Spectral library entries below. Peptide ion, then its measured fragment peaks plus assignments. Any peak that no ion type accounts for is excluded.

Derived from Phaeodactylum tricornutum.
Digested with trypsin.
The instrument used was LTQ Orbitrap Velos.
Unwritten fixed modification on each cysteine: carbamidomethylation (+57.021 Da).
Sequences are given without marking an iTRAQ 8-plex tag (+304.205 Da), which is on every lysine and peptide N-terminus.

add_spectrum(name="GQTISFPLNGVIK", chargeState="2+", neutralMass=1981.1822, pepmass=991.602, ions=[(129.102,0.11,"int(GV-CO)"),(157.097,0.23,"int(GV)"),(172.072,0.12,"int(NG)"),(183.149,0.18,"int(PL-CO)"),(211.145,0.17,"int(PL)"),(271.139,0.13,"int(NGV)"),(305.209,0.34,"tag ion"),(325.187,0.25,"int(PLN)"),(362.230,0.66,"b1"),(382.208,0.41,"int(PLNG)"),(451.315,0.89,"y1"),(462.294,0.32,"a2"),(481.277,0.18,"int(PLNGV)"),(490.290,0.89,"b2"),(563.341,0.31,"a3"),(564.398,0.48,"y2"),(573.330,0.35,"b3-H2O"),(591.337,1.00,"b3"),(663.467,0.09,"y3"),(676.424,0.30,"a4"),(686.410,0.16,"b4-H2O"),(704.420,0.63,"b4"),(720.487,0.20,"y4"),(763.461,0.14,"a5"),(773.443,0.68,"b5-H2O"),(791.454,0.79,"b5"),(834.538,0.12,"y5"),(910.525,0.31,"a6"),(920.512,0.47,"b6-H2O"),(938.522,0.71,"b6"),(1044.669,0.28,"y7"),(1148.664,0.10,"b8"),(1319.724,0.15,"b10")])
Estimated probability: 99%

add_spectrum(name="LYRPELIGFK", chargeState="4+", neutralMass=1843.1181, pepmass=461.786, ions=[(177.102,0.16,"int(GF-CO)"),(205.097,0.04,"int(GF)"),(226.163,0.04,"y1^2"),(299.696,0.13,"y2^2"),(305.210,0.08,"tag ion"),(328.207,0.01,"y3^2"),(418.295,0.05,"b1"),(451.316,0.88,"y1"),(482.281,0.65,"b5^2"),(529.820,0.03,"b6-H2O^2"),(538.823,1.00,"b6^2"),(595.365,0.25,"b7^2"),(598.386,0.12,"y2"),(623.875,0.87,"b8^2"),(655.406,0.31,"y3"),(697.415,0.03,"b9^2"),(963.549,0.03,"b5"),(1076.637,0.06,"b6")])
Estimated probability: 99%